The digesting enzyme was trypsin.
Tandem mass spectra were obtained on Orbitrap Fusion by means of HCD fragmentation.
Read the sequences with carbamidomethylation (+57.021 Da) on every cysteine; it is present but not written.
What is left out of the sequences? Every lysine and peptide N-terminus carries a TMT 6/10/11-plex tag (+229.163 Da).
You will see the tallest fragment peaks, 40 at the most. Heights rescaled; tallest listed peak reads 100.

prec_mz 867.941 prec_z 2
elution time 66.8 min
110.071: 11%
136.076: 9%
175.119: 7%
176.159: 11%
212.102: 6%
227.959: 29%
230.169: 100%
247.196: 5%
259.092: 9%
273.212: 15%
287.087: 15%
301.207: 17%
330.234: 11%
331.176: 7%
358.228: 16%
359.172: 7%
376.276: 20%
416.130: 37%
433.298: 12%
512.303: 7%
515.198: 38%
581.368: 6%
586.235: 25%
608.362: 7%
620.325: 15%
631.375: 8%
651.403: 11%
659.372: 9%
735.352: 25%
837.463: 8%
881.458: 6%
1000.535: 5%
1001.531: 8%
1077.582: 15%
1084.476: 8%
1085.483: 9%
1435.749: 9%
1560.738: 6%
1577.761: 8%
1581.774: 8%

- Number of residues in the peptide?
  11 residues in total.

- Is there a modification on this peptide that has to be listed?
  Nope.

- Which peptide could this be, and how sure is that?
  QFDDYGEAFGK 99%

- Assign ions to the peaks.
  [(376.276, "y1"), (433.298, "y2"), (651.403, "y4"), (837.463, "y6"), (1000.535, "y7"), (358.228, "b1"), (620.325, "b3"), (735.352, "b4"), (1084.476, "b7"), (330.234, "a1"), (136.076, "Y immonium"), (230.169, "intact tag"), (1085.483, "b7 M+1")]